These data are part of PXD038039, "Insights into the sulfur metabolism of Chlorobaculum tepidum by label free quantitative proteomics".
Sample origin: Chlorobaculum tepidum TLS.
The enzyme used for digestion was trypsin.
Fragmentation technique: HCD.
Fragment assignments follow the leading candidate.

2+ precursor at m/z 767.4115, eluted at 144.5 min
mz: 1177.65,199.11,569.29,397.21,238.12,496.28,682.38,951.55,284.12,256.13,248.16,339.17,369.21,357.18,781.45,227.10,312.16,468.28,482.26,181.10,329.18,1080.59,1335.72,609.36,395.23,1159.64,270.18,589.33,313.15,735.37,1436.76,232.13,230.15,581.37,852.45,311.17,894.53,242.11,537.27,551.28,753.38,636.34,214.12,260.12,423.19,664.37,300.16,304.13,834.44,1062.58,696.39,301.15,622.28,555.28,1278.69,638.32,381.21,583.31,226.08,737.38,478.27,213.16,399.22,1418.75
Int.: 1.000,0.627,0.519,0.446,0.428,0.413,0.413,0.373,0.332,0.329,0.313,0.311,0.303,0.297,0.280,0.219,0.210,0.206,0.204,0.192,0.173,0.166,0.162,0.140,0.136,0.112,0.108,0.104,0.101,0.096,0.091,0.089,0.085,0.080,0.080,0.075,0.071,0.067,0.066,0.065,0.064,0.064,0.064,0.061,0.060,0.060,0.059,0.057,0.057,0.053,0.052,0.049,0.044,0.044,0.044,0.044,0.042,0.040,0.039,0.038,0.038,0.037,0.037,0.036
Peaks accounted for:
1177.65	y11+
199.11	b2+
569.29	y5+
397.21	internal-PEGL
238.12	b3-H2O+
496.28	internal-PEGLV
682.38	y6+
951.55	y9+
284.12	internal-PEG
256.13	b3+
248.16	y2+
339.17	b4-H2O+
357.18	b4+
781.45	y7+
227.10	internal-PE
482.26	y4+
181.10	b2-H2O+
329.18	a4+
1080.59	y10+
1335.72	y13+
609.36	internal-PEGLVI
395.23	y3+
1159.64	y11-H2O+
270.18	internal-GLV
589.33	y11++
735.37	b8-H2O+
1436.76	y14+
230.15	y2-H2O+
852.45	b9+
894.53	y8+
242.11	internal-TGT-H2O
551.28	y5-H2O+
753.38	b8+
260.12	internal-TGT
423.19	internal-SSFT
664.37	y6-H2O+
300.16	internal-EGL
834.44	b9-H2O+
1062.58	y10-H2O+
622.28	b7-H2O+
1278.69	y12+
213.16	internal-LV
399.22	internal-EGLV
1418.75	y14-H2O+
Proposed sequence: PTGTPEGLVISSFTK [0.99]
Chemical formula: C69H112N16O23 | Theoretical neutral mass: 1532.8086 Da | Mass error: -0.1 ppm | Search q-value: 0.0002 | Measured neutral mass: 1532.808 Da | Order taken from the database: T14-K15